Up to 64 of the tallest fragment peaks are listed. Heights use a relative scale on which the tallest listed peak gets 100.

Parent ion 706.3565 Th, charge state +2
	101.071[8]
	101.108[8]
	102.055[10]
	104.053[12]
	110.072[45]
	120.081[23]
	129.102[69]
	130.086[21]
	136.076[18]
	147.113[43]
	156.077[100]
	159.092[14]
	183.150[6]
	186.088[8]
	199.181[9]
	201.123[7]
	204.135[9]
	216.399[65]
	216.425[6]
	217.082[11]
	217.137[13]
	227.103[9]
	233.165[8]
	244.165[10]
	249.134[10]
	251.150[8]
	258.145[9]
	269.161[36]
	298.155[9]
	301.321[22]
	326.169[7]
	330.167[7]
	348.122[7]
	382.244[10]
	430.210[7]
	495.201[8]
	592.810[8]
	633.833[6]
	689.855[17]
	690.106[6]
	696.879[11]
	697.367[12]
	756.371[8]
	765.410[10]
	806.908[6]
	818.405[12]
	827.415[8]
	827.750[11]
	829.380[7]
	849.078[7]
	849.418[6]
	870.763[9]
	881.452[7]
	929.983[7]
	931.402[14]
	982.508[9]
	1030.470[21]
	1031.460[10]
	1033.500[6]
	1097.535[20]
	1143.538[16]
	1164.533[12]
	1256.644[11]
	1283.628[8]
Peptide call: KWDTCAPEVILH (firm, 99%)
Calculated monoisotopic mass: 1410.6966 Da
Error: +1.3 ppm
Share of listed intensity explained: 37%
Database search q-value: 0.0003
Neutral mass: 1410.698 Da
Cleavage: one end was not made by the enzyme
Peak labels:
101.108	a1
102.055	imm(E)
110.072	imm(H)
156.077	y1
159.092	imm(W)
251.150	y2-H2O
269.161	y2
298.155	b2-NH3
382.244	y3
430.210	b3
881.452	y8
931.402	b8
982.508	y9
1030.470	b9
1097.535	y10
1143.538	b10
1256.644	b11
1283.628	y11

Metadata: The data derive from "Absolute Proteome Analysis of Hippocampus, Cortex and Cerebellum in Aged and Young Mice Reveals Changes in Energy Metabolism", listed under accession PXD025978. Material from Mus musculus was analysed. Sample details: strain: C57BL/10J; extract: SDS lysate, MED FASP LysC and trypsin digest. For digestion, trypsin was used. The spectra come from Q Exactive HF, and fragmentation was by HCD.